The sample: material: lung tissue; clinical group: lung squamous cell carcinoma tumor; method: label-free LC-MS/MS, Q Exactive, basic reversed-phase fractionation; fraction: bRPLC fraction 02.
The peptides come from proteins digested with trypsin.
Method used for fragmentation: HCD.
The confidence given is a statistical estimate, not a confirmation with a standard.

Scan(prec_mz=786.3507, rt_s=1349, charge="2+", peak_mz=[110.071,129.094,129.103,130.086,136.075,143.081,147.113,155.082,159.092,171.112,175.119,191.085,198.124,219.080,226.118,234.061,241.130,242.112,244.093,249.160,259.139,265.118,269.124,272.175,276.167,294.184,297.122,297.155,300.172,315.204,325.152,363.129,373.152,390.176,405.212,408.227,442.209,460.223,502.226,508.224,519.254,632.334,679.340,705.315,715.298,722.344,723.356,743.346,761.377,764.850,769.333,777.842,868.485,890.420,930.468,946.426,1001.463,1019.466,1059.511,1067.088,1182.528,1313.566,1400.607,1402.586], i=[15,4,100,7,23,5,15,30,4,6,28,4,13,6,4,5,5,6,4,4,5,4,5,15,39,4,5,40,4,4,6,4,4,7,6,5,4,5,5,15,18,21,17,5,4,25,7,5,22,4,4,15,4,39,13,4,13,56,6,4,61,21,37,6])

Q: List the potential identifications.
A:
- [+43.0058]-KSMYEEEINETR (confidence 0.99)

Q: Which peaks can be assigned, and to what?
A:
- imm. Y, 136.08
- y1+, 175.12
- internal SM-CO, 191.09
- internal SM, 219.08
- b2-H2O+, 241.13
- b2-NH3+, 242.11
- internal NE, 244.09
- b2+, 259.14
- y2+, 276.17
- b3-NH3+, 373.15
- b3+, 390.18
- y3+, 405.21
- y4-NH3+, 502.23
- y4+, 519.25
- y5+, 632.33
- y6+, 761.38
- precursor-NH3++, 777.84
- y7+, 890.42
- y8-H2O+, 1001.46
- y8+, 1019.47
- y9+, 1182.53
- y10+, 1313.57
- y11+, 1400.61

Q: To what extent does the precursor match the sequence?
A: A theoretical m/z of 786.3539 puts the error at -4.1 ppm.

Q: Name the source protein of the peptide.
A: Lamin-B1 (LMNB1, P20700), residues 209 to 220.

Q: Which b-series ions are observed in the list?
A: b2 and b3.

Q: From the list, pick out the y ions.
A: y1, y2, y3, y4, y5, y6, y7, y8, y9, y10 and y11.